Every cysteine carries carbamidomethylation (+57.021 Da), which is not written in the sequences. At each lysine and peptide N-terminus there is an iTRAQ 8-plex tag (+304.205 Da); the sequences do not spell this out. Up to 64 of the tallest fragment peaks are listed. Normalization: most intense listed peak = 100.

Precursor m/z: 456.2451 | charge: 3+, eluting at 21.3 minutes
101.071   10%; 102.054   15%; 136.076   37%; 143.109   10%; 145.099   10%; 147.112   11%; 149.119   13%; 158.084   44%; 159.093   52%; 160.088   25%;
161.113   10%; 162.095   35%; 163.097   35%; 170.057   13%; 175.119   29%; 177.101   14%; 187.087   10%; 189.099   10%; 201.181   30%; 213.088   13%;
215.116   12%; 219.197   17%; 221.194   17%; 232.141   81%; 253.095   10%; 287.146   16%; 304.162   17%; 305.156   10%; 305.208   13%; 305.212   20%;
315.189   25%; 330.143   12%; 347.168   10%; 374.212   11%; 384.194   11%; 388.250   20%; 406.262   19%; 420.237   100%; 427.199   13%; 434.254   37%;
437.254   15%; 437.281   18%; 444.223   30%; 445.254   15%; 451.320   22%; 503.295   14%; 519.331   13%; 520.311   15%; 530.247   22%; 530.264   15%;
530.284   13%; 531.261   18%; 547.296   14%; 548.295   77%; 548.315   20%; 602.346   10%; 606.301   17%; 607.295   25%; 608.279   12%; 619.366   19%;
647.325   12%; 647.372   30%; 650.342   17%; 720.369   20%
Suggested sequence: DQVIYPDGR
ID confidence: near certain
Competing matches: none
Modified residues: only the fixed ones | Calculated monoisotopic mass: 1365.7195 Da | Share of listed intensity explained: 41% | Protein match: ATP binding cassette subfamily D member 3 (ABCD3, A0ABI7Y4W8) | Residues: 536-544 | Species: Felis catus | Observed mass: 1365.713 Da | Order not fixed by the main ion series: none
Ions assigned: 175.119 [y1], 232.141 [y2], 347.168 [y3], 444.223 [y4], 607.295 [y5], 720.369 [y6], 420.237 [b1], 548.295 [b2], 647.372 [b3], 215.116 [y2-NH3], 330.143 [y3-NH3], 427.199 [y4-NH3], 530.284 [b2-H2O], 531.261 [b2-NH3], 520.311 [a2], 619.366 [a3], 101.071 [immonium Q], 136.076 [immonium Y], 305.212 [tag ion]

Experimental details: Taxon: Felis catus. The sample: time: 7 days post-infection. Protease for the digest: trypsin. The peptides were measured on TripleTOF 5600.